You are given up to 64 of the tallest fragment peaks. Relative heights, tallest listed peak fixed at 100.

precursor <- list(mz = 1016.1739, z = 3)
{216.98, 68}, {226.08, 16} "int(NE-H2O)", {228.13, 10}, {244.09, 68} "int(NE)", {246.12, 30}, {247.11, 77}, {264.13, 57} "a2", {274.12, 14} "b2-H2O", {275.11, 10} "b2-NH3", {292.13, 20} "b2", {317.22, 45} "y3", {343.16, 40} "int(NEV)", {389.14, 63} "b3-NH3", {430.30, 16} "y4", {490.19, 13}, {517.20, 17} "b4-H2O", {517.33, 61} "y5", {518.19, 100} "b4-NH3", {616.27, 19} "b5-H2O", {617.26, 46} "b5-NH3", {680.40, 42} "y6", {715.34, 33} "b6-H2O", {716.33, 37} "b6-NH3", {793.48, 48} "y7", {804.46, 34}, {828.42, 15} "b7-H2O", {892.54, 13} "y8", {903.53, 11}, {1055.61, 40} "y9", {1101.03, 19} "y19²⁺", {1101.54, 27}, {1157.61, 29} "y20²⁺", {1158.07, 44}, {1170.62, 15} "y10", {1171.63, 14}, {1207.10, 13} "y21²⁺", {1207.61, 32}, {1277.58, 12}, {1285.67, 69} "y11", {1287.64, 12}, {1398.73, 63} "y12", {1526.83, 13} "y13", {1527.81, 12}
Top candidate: QYNEVVLMADENNKIDDYVLYSLGIK (99%)
Modifications: none
Bonds covered: 15 of 25
Neutral mass: 3045.500 Da

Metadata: Sample source (organism): Streptococcus mutans serotype C. Sample conditions: material: cytoplasmic membrane; medium: Terleckyj defined medium; genotype: sfp deletion. Proteins were subjected to digestion with trypsin. Tandem mass spectra were obtained on Q Exactive HF.